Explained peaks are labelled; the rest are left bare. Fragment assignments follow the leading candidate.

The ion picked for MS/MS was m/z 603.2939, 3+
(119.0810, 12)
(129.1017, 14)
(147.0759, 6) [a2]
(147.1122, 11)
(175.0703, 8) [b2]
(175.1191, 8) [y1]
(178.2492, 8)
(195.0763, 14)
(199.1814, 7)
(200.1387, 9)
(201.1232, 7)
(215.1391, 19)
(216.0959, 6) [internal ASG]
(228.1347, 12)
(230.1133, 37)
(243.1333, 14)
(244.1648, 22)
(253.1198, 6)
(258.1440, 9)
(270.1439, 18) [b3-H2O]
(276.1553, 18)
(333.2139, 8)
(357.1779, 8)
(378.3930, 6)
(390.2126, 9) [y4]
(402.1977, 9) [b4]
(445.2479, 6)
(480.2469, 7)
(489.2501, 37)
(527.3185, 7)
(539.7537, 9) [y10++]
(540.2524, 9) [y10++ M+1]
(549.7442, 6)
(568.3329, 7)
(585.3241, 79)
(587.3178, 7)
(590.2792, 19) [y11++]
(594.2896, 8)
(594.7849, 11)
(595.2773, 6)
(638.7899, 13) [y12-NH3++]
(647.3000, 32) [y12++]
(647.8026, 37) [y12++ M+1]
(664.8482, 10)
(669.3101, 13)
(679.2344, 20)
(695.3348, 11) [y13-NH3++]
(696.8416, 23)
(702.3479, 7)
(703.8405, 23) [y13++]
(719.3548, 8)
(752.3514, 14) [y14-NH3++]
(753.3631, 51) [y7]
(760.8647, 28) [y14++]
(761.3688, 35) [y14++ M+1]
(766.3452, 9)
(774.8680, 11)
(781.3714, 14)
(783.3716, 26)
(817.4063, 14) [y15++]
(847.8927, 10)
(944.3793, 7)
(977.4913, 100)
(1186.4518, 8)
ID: SSLNLNTTSHPHEASGR
Confidence: 0.99
Modifications: none; Calculated mass: 1806.8609 Da; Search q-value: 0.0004; Neutral mass: 1806.860 Da; Residues whose order the peaks leave open: T8-H10, P11-E13, A14-G16

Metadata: Experimental condition: organism: Saccharomyces cerevisiae. Proteolysis: trypsin. Fragmented by HCD.